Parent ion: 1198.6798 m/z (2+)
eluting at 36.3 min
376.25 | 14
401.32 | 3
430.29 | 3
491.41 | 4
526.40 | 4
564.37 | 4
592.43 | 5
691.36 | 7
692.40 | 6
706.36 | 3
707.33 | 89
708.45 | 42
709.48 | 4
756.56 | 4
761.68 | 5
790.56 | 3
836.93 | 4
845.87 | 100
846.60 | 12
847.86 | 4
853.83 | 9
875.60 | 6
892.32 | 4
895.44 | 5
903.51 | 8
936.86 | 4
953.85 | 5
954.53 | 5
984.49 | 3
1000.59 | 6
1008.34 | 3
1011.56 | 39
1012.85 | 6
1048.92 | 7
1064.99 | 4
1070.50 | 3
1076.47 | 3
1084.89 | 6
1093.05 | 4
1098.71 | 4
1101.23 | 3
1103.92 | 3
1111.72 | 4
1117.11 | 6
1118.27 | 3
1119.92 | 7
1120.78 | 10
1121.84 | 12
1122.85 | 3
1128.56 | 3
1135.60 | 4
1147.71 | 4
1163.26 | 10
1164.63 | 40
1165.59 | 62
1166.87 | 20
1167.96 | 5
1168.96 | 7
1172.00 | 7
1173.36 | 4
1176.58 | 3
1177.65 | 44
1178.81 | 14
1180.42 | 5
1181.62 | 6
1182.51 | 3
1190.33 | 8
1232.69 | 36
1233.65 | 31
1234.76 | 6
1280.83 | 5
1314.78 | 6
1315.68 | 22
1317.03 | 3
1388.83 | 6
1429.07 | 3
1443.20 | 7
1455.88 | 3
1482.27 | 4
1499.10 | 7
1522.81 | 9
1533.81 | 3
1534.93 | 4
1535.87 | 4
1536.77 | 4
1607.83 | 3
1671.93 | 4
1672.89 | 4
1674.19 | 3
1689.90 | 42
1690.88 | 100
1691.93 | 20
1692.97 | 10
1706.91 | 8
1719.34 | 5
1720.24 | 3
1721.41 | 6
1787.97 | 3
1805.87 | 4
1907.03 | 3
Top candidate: [TMT6plex]-AQYDPAK[TMT6plex]PNYVSLDK[TMT6plex], 99%
PTMs: a TMT 6/10/11-plex tag on the N-terminus, a TMT 6/10/11-plex tag on K7 and a TMT 6/10/11-plex tag on K15; Theoretical neutral mass: 2395.3356 Da; Error: +3.9 ppm; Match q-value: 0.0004; From protein: Transcription termination factor 3, mitochondrial (Mterf3, Q8R3J4); Observed mass: 2395.345 Da
Matched peaks: 376.25 (y1), 401.32 (a2), 491.41 (y2), 564.37 (a3), 592.43 (b3), 691.36 (y4), 707.33 (b4), 708.45 (b4+i), 790.56 (y5), 845.87 (y11(2+)), 853.83 (b11(2+)), 903.51 (y12(2+)), 984.49 (y13(2+)), 1164.63 (y8), 1232.69 (b7), 1233.65 (b7+i), 1671.93 (y11-18), 1689.90 (y11), 1787.97 (y12-17)

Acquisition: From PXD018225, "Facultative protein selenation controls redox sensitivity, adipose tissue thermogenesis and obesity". Sample source (organism): Mus musculus. Digestion of the proteins employed trypsin. Instrument and fragmentation method: LTQ Orbitrap Velos, CID. Fragment tolerance: 0.5 m/z.